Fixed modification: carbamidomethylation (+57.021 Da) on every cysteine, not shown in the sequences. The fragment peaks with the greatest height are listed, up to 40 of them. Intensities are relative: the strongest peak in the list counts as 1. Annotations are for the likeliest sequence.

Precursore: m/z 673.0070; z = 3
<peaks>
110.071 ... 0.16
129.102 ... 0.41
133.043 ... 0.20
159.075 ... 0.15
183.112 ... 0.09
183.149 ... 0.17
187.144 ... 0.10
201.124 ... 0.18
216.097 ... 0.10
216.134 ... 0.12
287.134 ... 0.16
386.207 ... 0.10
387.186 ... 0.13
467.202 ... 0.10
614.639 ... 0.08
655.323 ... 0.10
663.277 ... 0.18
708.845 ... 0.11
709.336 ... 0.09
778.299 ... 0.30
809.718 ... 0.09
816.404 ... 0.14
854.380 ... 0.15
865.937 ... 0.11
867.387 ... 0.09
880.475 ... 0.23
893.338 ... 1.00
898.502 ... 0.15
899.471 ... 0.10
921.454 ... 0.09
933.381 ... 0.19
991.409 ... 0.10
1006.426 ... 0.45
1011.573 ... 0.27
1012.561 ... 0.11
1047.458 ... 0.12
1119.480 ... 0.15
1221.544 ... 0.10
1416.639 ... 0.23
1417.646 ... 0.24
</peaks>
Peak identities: {"y5": 663.28, "y6 +D": 778.30, "y7 +D": 893.34, "y8 +I": 1006.43, "y12++": 708.85, "y14++ +SK": 816.40, "y15++ +V": 865.94, "b2 +AS": 159.08, "b3 +Q": 287.13, "b4 +V": 386.21, "b9": 898.50, "b10 +L": 1011.57, "y1-H2O": 129.10, "y3-H2O": 387.19, "y16-NH3++": 921.45, "b9-H2O": 880.48, "VT-H2O internal": 183.11, "VT internal": 201.12, "SQ internal": 216.10, "SK internal": 216.13}
Shortlist:
1. ASQVSKPVTLIDDEEEEK [near certain, 99%]
Formula: C85H141N21O35 | Calculated monoisotopic mass: 2015.9899 Da | Bond coverage: 9 of 17 | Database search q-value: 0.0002 | From protein: Serine/threonine/tyrosine-interacting-like protein 2 (Styxl2, Q148W8) | Taxon: Mus musculus

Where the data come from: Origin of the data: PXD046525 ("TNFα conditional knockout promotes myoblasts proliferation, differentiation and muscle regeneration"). The sample was prepared from Mus musculus. Experimental condition: material: primary myoblasts; genotype: floxed control (Tnf flox); time: 2 days differentiation; extract: cytoplasmic protein fraction. The sample was digested using trypsin. MS2 spectra: HCD, acquired on Orbitrap Exploris 480.